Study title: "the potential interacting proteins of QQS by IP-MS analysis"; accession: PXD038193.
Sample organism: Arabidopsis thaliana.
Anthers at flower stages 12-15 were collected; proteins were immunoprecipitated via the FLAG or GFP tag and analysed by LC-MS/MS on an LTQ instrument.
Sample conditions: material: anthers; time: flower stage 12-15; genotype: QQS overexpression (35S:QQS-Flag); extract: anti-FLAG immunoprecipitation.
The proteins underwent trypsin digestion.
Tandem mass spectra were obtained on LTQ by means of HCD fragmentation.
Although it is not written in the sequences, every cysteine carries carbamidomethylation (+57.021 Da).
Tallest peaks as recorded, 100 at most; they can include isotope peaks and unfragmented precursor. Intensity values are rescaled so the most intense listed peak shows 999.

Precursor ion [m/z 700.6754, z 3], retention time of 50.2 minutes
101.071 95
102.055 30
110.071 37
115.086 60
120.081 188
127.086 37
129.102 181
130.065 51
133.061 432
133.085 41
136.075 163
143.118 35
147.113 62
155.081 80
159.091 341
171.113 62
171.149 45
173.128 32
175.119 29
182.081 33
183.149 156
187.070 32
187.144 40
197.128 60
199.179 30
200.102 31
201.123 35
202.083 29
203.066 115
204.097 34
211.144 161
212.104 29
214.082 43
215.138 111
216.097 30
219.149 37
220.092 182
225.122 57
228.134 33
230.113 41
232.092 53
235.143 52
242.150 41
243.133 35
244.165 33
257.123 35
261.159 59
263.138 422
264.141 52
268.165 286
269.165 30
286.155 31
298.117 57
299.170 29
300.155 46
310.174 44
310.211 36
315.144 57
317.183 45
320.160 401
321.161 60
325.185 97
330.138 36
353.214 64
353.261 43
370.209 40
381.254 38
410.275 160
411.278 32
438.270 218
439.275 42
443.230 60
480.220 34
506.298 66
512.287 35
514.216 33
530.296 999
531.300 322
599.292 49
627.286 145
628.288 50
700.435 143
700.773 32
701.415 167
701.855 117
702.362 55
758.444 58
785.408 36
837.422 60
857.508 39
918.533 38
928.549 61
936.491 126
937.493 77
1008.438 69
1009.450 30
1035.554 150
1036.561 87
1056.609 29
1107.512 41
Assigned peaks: [(133.061, "y1+ +N"), (220.092, "y2+ +S"), (228.134, "b2+ +LN"), (480.220, "b4+ +DH"), (627.286, "b5+ +F"), (837.422, "b7+ +PL"), (936.491, "b8+ +V"), (1035.554, "b9+ +V"), (202.083, "y2-H2O+"), (203.066, "y2-NH3+"), (330.138, "y3-H2O+"), (599.292, "a5+"), (310.211, "int(PLV)"), (101.071, "imm Q"), (110.071, "imm H"), (120.081, "imm F"), (159.091, "imm W"), (628.288, "b5+ 13C"), (937.493, "b8+ 13C"), (1036.561, "b9+ 13C")]
Proposed peptide: LNDHFPLVVWQTGSGTQSN (90%)
Molecular formula: C93H138N26O30; Monoisotopic mass: 2099.0072 Da; Error: -1.4 ppm; Explained intensity: 25%; Bonds covered: 8 of 18; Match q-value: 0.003; Cleavage: one end was not made by the enzyme; Order taken from the database: L1-N2, D3-H4, P6-L7, W10-Q17